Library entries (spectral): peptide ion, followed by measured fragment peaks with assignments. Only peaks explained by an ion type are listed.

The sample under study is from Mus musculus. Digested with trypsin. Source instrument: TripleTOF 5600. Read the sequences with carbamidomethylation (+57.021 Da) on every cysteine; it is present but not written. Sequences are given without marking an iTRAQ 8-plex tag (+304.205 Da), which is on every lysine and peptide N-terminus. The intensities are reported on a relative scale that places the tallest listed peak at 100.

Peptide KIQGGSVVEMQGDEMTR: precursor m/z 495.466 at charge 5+
158.093(33) <y1-NH3>;305.208(50) <cleaved tag>;407.202(37) <y3>;536.243(48) <y4>;708.291(70) <y6>
737.505(100) <b1>;850.589(26) <b2>;1096.426(28) <y9>
How sure: confident, 99%

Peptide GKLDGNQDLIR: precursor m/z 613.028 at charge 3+
175.118(56) <y1>;271.178(16) <y2-NH3>;362.231(31) <b1>;401.287(71) <y3>;741.391(10) <y6-NH3>
794.534(11) <b2>;815.437(100) <y7>;930.466(29) <y8>;1022.636(33) <b4>;1043.548(24) <y9>
1436.792(35) <b8>;1532.865(39) <b9-NH3>
How sure: confident, 99%

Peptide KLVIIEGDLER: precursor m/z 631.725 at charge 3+
158.090(15) <y1-NH3>;175.117(87) <y1>;243.133(20) <int. IE>;284.086(14) <int. EGD-H2O>;287.132(12) <y2-NH3>
302.095(13) <int. EGD>;415.184(18) <int. IEGD>;417.246(99) <y3>;589.294(57) <y5>;718.340(42) <y6>
737.504(76) <b1>;822.597(26) <a2>;831.417(62) <y7>;850.589(61) <b2>;921.669(21) <a3>
944.504(100) <y8>;949.659(59) <b3>;1043.584(40) <y9>;1062.747(35) <b4>;1156.661(64) <y10>
1476.914(20) <b8>
How sure: confident, 99%

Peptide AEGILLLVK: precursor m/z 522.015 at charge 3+
305.212(12) <cleaved tag>;376.248(14) <b1>;451.318(100) <y1>;505.283(34) <b2>;550.393(30) <y2>
562.308(42) <b3>;663.462(15) <y3>;675.387(81) <b4>;776.547(12) <y4>;788.477(57) <b5>
How sure: confident, 99%